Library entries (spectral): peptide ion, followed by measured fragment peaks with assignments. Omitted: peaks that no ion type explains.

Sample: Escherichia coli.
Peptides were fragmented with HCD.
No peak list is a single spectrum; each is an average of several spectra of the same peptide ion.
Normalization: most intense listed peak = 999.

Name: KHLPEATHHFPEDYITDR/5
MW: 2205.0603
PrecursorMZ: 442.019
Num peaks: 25
175.1192 408 y1
199.1078 61 int PE-28
217.0820 29 int TD
223.1553 261 int HL-28
227.1026 81 int PE
249.1345 55 b2-17
251.1500 430 int HL
266.1609 62 b2
273.1186 43 y2-17
285.1344 62 int HF
290.1460 108 y2
342.1297 229 int PED
361.2361 47 b3-18
374.1681 32 y3-17
379.2457 114 b3
391.1934 999 y3
489.1973 49 int FPED
504.2779 186 y4
513.9166 173 b13(3+)
526.2752 89 b9(2+)
599.8094 119 b10(2+)
637.7931 45 y10-18(2+)
673.3051 84 int PEATHH
706.3228 131 y11-18(2+)
770.3700 223 b13(2+)
Match probability: 99%

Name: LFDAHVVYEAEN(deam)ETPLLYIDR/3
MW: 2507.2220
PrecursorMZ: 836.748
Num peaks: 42
175.1190 286 y1
183.1492 172 int PL-28
199.1079 36 int TP
199.1805 63 int LL-28
201.1235 62 int ID-28
211.1442 160 int PL
213.0871 40 int ET-18
227.1755 35 int LL
229.1182 63 int ID
231.0972 28 int ET
233.1649 77 a2
261.1589 34 b2
265.1179 28 int YE-28
290.1455 68 y2
293.1130 67 int YE
312.1913 38 int TPL
324.2281 55 int PLL
364.1502 36 int YEA
376.1872 30 b3
403.2302 155 y3
423.1988 37 int DAHV
445.2608 155 y7(2+)
495.7852 67 y8(2+)
556.2872 67 a5
566.2935 356 y4
584.2824 151 b5
655.3558 75 a6
679.3775 304 y5
683.3512 299 b6
782.4204 292 b7
792.4632 139 y6
889.5143 999 y7
990.5620 346 y8
1046.5337 50 a9
1074.5238 218 b9
1101.5988 62 y9-18
1119.6022 86 y9
1145.5623 171 b10
1216.6211 46 y10-18
1234.6335 210 y10
1274.6093 138 b11
1518.6827 48 b13
Match probability: 99%

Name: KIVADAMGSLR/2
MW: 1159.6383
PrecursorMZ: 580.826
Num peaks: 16
101.1074 91 a1
158.0925 97 y1-17
175.1195 450 y1
214.1907 49 a2
225.1594 59 b2-17
242.1851 150 b2
341.2542 85 b3
432.2556 67 y4
563.3045 144 y5
572.3210 187 precursor-17(2+)
634.3348 257 y6
635.3295 89 y6 iso1
749.3619 233 y7
820.3985 522 y8
919.4676 999 y9
1032.5487 269 y10
Match probability: 95%

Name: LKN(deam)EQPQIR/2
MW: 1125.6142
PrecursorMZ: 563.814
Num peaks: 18
84.0450 43 imm. E-18
84.0814 307 imm. K-17
86.0970 319 imm. L/I
101.0713 33 imm. Q
102.0554 57 imm. E
175.1189 323 y1
225.1600 36 b2-17
242.1861 149 b2
357.2134 67 b3
496.2900 43 y4-17
498.7603 63 y8-17(2+)
507.2727 337 y8(2+)
513.3146 256 y4
641.3726 156 y5
770.4154 273 y6
868.4173 54 y7-17
885.4420 999 y7
1013.5402 31 y8
Match probability: 99%